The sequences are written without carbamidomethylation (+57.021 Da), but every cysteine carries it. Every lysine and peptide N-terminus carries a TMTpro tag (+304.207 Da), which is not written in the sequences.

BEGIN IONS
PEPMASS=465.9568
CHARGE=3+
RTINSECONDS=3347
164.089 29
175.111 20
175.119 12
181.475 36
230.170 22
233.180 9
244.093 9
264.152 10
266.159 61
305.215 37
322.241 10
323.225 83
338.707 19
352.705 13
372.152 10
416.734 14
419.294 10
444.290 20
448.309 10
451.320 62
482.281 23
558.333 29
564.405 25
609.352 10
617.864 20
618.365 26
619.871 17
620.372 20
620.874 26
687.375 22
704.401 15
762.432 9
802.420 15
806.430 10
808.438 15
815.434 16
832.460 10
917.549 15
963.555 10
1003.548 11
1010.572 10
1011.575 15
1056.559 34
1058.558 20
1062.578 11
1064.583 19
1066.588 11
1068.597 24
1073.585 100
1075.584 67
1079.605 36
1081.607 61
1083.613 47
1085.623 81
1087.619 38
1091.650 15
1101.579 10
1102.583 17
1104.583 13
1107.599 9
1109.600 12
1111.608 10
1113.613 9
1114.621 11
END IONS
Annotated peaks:
- y1, 451.320
- intact tag, 305.215
- y2, 564.405
- b3-NH3, 687.375
- b5-NH3, 815.434
- b3, 704.401
- b5++, 416.734
- b3++, 352.705
- b5, 832.460
Ranked matches: {"RQDAGLK": 0.85}
Calculated mass: 1394.8491 Da; Share of listed intensity explained: 14%; Cleavages seen: 3 of 6; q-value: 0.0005; Organism: Mus musculus; Neutral mass: 1394.849 Da; Residues the ladder does not order: R1-D3, A4-G5

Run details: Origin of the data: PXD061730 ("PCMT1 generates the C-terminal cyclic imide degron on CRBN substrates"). The study's record names Homo sapiens and Mus musculus. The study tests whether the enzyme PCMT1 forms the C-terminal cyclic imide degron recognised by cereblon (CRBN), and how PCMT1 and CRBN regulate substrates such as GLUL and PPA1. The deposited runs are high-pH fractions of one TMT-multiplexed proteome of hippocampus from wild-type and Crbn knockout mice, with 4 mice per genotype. Sample conditions: run type: fraction series; material: hippocampus; tmt channels: wild type and Crbn knockout mice (4 each); fraction: 7. Proteins were digested with trypsin. Data were collected with HCD fragmentation on Orbitrap Eclipse.